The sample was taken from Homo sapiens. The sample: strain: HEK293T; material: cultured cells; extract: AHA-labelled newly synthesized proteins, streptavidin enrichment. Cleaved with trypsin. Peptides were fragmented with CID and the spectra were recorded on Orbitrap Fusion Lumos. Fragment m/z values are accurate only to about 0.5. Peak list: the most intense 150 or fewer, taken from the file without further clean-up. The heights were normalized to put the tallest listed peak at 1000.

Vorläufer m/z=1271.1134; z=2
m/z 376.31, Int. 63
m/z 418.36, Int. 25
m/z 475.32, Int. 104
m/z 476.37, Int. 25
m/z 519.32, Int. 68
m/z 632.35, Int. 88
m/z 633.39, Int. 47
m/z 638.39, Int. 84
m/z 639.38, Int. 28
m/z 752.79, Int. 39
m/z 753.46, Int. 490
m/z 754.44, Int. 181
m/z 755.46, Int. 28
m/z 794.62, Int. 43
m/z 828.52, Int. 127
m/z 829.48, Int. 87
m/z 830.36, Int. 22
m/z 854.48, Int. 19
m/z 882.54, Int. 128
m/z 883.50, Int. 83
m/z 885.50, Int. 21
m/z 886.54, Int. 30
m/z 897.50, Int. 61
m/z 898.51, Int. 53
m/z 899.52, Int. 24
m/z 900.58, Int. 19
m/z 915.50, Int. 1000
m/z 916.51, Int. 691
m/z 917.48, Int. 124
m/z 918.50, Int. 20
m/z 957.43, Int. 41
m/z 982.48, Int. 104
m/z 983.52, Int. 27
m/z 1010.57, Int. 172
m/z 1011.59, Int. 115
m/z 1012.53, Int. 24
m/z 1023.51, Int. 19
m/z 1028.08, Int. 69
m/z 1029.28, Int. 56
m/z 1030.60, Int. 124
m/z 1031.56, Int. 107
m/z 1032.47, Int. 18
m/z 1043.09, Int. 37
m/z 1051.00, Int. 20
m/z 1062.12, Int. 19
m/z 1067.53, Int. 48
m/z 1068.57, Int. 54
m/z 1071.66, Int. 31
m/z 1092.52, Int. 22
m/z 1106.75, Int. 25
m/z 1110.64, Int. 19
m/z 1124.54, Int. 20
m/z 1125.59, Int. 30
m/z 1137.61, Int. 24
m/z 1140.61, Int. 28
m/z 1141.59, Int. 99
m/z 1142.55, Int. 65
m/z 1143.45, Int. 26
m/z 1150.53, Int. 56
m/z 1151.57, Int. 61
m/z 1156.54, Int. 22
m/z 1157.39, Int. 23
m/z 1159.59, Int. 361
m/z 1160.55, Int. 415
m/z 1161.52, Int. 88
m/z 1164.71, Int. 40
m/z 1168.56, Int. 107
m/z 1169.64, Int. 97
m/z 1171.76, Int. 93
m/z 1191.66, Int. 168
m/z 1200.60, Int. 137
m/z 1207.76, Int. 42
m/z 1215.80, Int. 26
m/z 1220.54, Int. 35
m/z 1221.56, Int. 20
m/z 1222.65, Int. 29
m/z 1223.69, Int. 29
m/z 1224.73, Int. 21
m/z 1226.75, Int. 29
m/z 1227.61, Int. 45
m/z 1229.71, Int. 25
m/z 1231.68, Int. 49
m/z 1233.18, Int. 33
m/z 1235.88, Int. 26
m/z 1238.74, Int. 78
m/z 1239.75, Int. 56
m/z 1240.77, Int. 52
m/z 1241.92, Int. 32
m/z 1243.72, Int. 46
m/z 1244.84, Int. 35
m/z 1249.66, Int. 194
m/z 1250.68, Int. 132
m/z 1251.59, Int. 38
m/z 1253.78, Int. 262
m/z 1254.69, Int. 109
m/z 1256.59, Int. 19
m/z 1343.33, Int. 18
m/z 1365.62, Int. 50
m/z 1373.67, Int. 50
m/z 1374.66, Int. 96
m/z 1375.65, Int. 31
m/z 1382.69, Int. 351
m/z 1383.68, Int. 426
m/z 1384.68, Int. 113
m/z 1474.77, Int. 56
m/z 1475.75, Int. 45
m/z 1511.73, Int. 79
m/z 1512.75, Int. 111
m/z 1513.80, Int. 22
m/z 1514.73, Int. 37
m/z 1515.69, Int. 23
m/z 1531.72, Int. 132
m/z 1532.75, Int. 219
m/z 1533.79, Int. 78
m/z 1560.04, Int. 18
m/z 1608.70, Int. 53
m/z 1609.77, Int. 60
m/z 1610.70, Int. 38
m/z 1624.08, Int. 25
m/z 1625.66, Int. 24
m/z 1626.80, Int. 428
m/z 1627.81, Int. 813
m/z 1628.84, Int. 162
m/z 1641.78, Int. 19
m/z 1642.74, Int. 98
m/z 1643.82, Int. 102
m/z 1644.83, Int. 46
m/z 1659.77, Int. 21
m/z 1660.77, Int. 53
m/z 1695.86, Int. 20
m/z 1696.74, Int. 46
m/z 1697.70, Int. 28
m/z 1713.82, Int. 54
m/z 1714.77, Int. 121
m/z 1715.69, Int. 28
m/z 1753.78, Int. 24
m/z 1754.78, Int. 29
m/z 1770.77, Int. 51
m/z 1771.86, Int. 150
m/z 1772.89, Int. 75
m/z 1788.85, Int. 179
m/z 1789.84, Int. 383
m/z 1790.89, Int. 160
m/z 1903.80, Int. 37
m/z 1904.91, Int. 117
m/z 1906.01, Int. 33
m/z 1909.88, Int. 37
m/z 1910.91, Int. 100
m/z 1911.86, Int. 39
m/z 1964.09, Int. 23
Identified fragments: 418.36 (y3 +QDR), 519.32 (y4 +T), 632.35 (y5 +L), 828.52 (y7 +PV), 915.50 (y8 +S), 1030.60 (y9 +D), 1159.59 (y10 +E), 1373.67 (y12 +VD), 1474.77 (y13 +T), 1531.72 (y14 +G), 1659.77 (y15 +Q), 1788.85 (y16 +E), 1903.80 (y17 +D), 376.31 (b1 +(+304.21)-A), 475.32 (b2 +V), 638.39 (b3 +Y), 753.46 (b4 +D), 882.54 (b5 +E), 1010.57 (b6 +Q), 1067.53 (b7 +G), 1168.56 (b8 +T), 1382.69 (b10 +VD), 1511.73 (b11 +E), 1626.80 (b12 +D), 1713.82 (b13 +S), 1909.88 (b15 +PV), 897.50 (y8-H2O), 1141.59 (y10-H2O), 1256.59 (y11-H2O), 1514.73 (y14-NH3), 1641.78 (y15-H2O), 1642.74 (y15-NH3), 1770.77 (y16-H2O), 1771.86 (y16-NH3), 1150.53 (b8-H2O), 1151.57 (b8-NH3), 1249.66 (b9-H2O), 1365.62 (b10-NH3), 1608.70 (b12-H2O), 1609.77 (b12-NH3), 1695.86 (b13-H2O), 1696.74 (b13-NH3), 854.48 (a5), 982.48 (a6), 1140.61 (a8), 476.37 (b2+i), 633.39 (y5+i), 639.38 (b3+i), 754.44 (b4+i), 829.48 (y7+i), 883.50 (b5+i), 916.51 (y8+i), 1011.59 (b6+i), 1169.64 (b8+i), 1475.75 (y13+i), 1515.69 (y14-NH3+i), 1610.70 (b12-NH3+i), 1643.82 (y15-NH3+i), 1697.70 (b13-NH3+i), 1772.89 (y16-NH3+i)
Suggested sequence: (+304.21)-AVYDEQGTVDEDSPVLTQDR, probability 0.99
Modified residues: a TMTpro tag on the N-terminus; Calculated mass: 2540.2203 Da; Error: -3.2 ppm; Explained intensity: 52%; Bonds covered: 15 of 19; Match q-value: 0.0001; Protein: DnaJ homolog subfamily C member 9 (DNAJC9, Q8WXX5); Position in protein: 76-95; Organism: Homo sapiens; Measured neutral mass: 2540.212 Da